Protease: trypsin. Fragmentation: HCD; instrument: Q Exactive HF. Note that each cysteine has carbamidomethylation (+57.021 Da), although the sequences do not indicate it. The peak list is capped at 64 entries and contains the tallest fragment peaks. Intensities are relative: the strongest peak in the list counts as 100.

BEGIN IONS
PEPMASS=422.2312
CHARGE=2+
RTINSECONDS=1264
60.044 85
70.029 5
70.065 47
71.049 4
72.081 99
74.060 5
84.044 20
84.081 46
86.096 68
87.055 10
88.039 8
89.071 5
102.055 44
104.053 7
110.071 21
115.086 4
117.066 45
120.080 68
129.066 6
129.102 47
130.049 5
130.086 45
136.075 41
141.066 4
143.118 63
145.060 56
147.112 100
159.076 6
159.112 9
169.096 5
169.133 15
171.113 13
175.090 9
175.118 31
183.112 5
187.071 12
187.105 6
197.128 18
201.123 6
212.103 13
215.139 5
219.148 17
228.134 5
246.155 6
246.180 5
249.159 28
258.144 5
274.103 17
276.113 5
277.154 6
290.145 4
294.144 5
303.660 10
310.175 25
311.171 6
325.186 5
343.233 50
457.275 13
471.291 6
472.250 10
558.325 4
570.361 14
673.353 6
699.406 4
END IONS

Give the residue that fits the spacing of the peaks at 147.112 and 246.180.
Peak-to-peak difference 99.068; matches valine (V), residue mass 99.068.

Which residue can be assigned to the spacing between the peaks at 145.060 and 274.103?
A gap of 129.043 fits glutamate (E), residue mass 129.043.

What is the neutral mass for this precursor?
Mass (neutral) 842.448 Da, computed as (m/z − 1.00728) × 2.

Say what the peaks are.
147.112 y_1 +K | 246.180 y_2 +V | 343.233 y_3 +P | 457.275 y_4 +N | 570.361 y_5 +I | 699.406 y_6 +E | 145.060 b_2 +SG | 274.103 b_3 +E | 129.102 y_1-H2O | 130.086 y_1-NH3 | 60.044 a_1 | 117.066 a_2 | 159.076 internal GE-CO | 169.133 internal PV-CO | 187.071 internal GE | 197.128 internal PV | 212.103 internal NP | 228.134 internal IN | 311.171 internal NPV | 325.186 internal INP | 70.065 immonium P | 72.081 immonium V | 84.044 immonium E-H2O | 84.081 immonium K-NH3 | 86.096 immonium L/I | 87.055 immonium N | 102.055 immonium E

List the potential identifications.
SGEINPVK, probability 0.99

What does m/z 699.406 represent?
Identity of m/z 699.406: y_6 - the last 6 residues (EINPVK), charge 1+.